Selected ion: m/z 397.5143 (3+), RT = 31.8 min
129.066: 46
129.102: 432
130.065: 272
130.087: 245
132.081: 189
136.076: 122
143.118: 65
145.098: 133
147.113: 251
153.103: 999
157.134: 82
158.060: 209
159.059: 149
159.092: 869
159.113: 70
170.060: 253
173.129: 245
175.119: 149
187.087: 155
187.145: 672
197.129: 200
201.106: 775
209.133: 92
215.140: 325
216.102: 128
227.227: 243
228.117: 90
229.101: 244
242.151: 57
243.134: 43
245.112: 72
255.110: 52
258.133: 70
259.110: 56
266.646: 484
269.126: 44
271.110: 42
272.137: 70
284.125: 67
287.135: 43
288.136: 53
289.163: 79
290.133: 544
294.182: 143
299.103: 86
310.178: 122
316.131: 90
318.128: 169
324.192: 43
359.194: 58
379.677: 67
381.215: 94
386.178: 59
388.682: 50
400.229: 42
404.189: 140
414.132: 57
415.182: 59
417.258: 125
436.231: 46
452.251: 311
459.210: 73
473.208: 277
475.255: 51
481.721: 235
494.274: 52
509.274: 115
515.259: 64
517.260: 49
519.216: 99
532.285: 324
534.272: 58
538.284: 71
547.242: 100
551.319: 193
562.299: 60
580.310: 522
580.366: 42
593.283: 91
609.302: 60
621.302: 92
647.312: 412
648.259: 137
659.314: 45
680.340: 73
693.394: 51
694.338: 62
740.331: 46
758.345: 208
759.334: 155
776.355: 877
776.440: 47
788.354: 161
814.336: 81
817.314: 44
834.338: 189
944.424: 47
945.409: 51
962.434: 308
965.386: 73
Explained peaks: y1+ +K at 147.113; y3+ +RN at 417.258; y3++ at 209.133; y4+ +D at 532.285; y4++ at 266.646; y5+ +D at 647.312; y6+ +E at 776.355; y6++ at 388.682; y7+ +W at 962.434; y7++ at 481.721; y8++ +M at 547.242; b2+ +PM at 229.101; b3+ +W at 415.182; y1-H2O+ at 129.102; y1-NH3+ at 130.087; y3-NH3+ at 400.229; y4-NH3+ at 515.259; y4-NH3++ at 258.133; y6-H2O+ at 758.345; y6-NH3+ at 759.334; y6-H2O++ at 379.677; y7-H2O+ at 944.424; y7-NH3+ at 945.409; y7-NH3++ at 473.208; a2+ at 201.106; int(DRN) at 386.178; imm W at 159.092
Top candidate: PMWEDDRNK
Conf.: confident
Other contenders: none in contention
Modified residues: none | Formula: C50H75N15O17S | Calculated monoisotopic mass: 1189.5186 Da | Mass error: +2.1 ppm | Bond coverage: 7 of 8 | Taxon: Danio rerio | Precursor neutral mass: 1189.521 Da | Order taken from the database: R7-N8

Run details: Organism of origin: Danio rerio. Enzymatic digestion was performed using trypsin. The fragments were produced by HCD.